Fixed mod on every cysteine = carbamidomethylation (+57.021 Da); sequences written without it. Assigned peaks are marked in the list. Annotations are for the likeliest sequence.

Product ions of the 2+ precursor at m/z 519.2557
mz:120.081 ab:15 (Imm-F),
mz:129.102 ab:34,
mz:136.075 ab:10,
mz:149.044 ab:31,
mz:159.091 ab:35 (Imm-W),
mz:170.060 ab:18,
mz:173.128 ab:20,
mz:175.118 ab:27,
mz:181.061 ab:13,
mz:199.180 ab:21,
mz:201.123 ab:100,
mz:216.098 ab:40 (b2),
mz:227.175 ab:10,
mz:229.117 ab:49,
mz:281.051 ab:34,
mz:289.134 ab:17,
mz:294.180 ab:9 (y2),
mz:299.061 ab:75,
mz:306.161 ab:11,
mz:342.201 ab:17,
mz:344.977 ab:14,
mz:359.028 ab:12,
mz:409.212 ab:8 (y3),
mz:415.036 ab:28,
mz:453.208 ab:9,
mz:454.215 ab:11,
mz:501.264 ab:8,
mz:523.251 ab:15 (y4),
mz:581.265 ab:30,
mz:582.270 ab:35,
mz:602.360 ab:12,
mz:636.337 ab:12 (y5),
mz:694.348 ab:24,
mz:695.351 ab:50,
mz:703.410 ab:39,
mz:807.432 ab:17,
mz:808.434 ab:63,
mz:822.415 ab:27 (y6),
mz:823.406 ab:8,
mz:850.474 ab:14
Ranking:
* SQWLNDKF | 0.90
Molecular formula: C48H68N12O14; Calculated mass: 1036.4978 Da; Precursor mass error: -0.9 ppm; Share of listed intensity explained: 16%; Bonds covered: 5 of 7; Peptide ends: one end was not made by the enzyme

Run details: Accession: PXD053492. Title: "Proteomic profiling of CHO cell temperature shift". The sample analysed here came from Cricetulus griseus. Sample conditions: strain: CHO-K1 (monoclonal antibody producing); material: cells; medium: SFM-II; treatment: temperature shift to 31 °C. The digest was prepared with trypsin. These are HCD spectra acquired on Orbitrap Eclipse.